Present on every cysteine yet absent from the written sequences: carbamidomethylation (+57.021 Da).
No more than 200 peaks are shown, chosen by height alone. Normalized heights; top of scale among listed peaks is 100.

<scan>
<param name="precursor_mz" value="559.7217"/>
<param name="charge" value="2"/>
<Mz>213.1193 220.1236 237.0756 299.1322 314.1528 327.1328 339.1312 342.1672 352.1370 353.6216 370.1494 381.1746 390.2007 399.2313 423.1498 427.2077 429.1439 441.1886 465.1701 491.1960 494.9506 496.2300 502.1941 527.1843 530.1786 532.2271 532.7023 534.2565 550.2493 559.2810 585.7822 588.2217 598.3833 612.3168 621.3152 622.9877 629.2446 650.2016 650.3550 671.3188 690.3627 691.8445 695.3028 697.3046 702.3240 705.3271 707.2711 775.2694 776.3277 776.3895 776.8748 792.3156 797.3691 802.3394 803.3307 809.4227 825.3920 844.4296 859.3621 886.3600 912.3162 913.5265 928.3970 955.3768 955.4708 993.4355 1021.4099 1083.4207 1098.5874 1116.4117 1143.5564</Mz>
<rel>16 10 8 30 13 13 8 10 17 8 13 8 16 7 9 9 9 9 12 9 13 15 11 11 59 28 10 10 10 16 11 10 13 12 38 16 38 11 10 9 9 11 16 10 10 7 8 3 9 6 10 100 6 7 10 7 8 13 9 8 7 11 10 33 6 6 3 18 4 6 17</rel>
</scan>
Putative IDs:
  YYFNNPEDG: 0.35
Measured neutral mass: 1117.429 Da
Marked peaks: b2 = 327.1328 | y7 = 792.3156 | b7 = 928.3970 | y8 = 955.3768

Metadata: The analysed material came from Mus musculus. Digestion of the proteins employed trypsin. The data come from timsTOF Pro. Peaks come from MaxQuant's processed lists, in which most multiply charged fragments are given as 1+.